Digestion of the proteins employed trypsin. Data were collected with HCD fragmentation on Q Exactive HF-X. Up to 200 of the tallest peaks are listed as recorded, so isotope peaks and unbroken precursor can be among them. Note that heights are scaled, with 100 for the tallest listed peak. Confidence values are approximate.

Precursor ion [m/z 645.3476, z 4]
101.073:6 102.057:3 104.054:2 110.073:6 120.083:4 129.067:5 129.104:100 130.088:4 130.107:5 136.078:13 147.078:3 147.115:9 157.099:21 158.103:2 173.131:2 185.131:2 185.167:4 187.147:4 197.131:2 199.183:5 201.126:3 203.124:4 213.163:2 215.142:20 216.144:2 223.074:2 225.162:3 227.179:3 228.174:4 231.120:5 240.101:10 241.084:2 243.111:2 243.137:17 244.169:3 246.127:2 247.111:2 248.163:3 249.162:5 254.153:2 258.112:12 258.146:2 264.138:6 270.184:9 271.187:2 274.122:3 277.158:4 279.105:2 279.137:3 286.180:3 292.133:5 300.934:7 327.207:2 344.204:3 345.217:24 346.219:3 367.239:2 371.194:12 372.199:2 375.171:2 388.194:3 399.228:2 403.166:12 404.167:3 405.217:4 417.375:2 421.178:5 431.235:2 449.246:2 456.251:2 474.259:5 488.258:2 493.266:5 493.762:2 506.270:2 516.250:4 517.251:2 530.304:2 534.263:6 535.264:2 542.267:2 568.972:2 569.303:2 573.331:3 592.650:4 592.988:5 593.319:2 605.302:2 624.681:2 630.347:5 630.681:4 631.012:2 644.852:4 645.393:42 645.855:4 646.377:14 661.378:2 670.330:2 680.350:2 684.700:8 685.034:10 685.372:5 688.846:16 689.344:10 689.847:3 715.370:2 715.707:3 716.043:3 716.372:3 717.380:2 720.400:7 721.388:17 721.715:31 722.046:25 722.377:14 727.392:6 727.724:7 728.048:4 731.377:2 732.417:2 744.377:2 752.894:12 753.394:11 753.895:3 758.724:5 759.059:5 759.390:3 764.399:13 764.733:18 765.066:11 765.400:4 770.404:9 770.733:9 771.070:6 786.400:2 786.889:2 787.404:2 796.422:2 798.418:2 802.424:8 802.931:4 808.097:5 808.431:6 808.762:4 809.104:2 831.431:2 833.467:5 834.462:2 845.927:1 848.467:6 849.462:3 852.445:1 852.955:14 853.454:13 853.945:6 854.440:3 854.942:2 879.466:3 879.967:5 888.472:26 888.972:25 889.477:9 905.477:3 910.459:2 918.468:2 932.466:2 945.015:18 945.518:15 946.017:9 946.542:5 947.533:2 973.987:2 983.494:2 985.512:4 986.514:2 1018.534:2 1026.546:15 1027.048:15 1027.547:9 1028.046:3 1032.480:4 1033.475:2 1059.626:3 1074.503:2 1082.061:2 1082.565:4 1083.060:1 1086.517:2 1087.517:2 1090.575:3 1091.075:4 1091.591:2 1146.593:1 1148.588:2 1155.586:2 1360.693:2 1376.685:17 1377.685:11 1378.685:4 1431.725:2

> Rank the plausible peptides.
GVIEQYLATVKPMYHQFVEPTK (99%)

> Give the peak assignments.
{"147.115": "y1", "248.163": "y2", "345.217": "y3", "474.259": "y4", "573.331": "y5", "720.400": "y6", "848.467": "y7", "985.512": "y8", "493.266": "y8^2", "1148.588": "y9", "1376.685": "y11", "688.846": "y11^2", "752.894": "y12^2", "802.424": "y13^2", "852.955": "y14^2", "568.972": "y14^3", "888.472": "y15^2", "592.650": "y15^3", "945.015": "y16^2", "630.347": "y16^3", "1026.546": "y17^2", "684.700": "y17^3", "1090.575": "y18^2", "727.392": "y18^3", "770.404": "y19^3", "808.097": "y20^3", "157.099": "b2", "270.184": "b3", "399.228": "b4", "130.088": "y1-17", "327.207": "y3-18", "456.251": "y4-18", "831.431": "y7-17", "744.377": "y12-17^2", "879.466": "y15-18^2", "879.967": "y15-17^2", "1082.061": "y18-17^2", "1146.593": "y19-17^2", "129.104": "a2", "173.131": "internal-TV-28", "185.131": "internal-LA", "185.167": "internal-VI-28", "201.126": "internal-TV", "213.163": "internal-VI", "215.142": "internal-IE-28", "228.174": "internal-VK", "240.101": "internal-EQ-18", "243.137": "internal-IE", "249.162": "internal-YL-28", "258.112": "internal-EQ", "264.138": "internal-QY-28", "277.158": "internal-YL", "286.180": "internal-LAT", "292.133": "internal-QY", "371.194": "internal-IEQ", "403.166": "internal-EQY-18", "405.217": "internal-QYL", "421.178": "internal-EQY", "449.246": "internal-YLAT", "534.263": "internal-IEQY", "101.073": "imm(Q)", "102.057": "imm(E)", "104.054": "imm(M)", "110.073": "imm(H)", "120.083": "imm(F)", "136.078": "imm(Y)", "130.107": "a2 iso1", "158.103": "b2 iso1", "216.144": "internal-IE-28 iso1", "271.187": "b3 iso1", "346.219": "y3 iso1", "372.199": "internal-IEQ iso1", "404.167": "internal-EQY-18 iso1", "535.264": "internal-IEQY iso1", "569.303": "y14^3 iso1", "592.988": "y15^3 iso1", "593.319": "y15^3 iso2", "630.681": "y16^3 iso1", "631.012": "y16^3 iso2", "685.034": "y17^3 iso1", "685.372": "y17^3 iso2", "689.344": "y11^2 iso1", "689.847": "y11^2 iso2", "727.724": "y18^3 iso1", "753.394": "y12^2 iso1", "753.895": "y12^2 iso2", "770.733": "y19^3 iso1", "771.070": "y19^3 iso2", "802.931": "y13^2 iso1", "808.431": "y20^3 iso1", "808.762": "y20^3 iso2", "853.454": "y14^2 iso1", "888.972": "y15^2 iso1", "889.477": "y15^2 iso2", "945.518": "y16^2 iso1", "946.017": "y16^2 iso2", "986.514": "y8 iso1", "1027.048": "y17^2 iso1", "1027.547": "y17^2 iso2", "1028.046": "y17^2 iso3", "1082.565": "y18-17^2 iso1", "1083.060": "y18-17^2 iso2", "1091.075": "y18^2 iso1", "1377.685": "y11 iso1", "1378.685": "y11 iso2"}

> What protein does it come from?
Uridine kinase (udk, A0AB35G0G4, Leuconostoc gelidum), residues 158 to 179 (not unique: other genes encoding it, 1).

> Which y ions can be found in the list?
y1, y2, y3, y4, y5, y6, y7, y8, y9, y11, y12, y13, y14, y15, y16, y17, y18, y19 and y20.

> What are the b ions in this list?
b2, b3 and b4.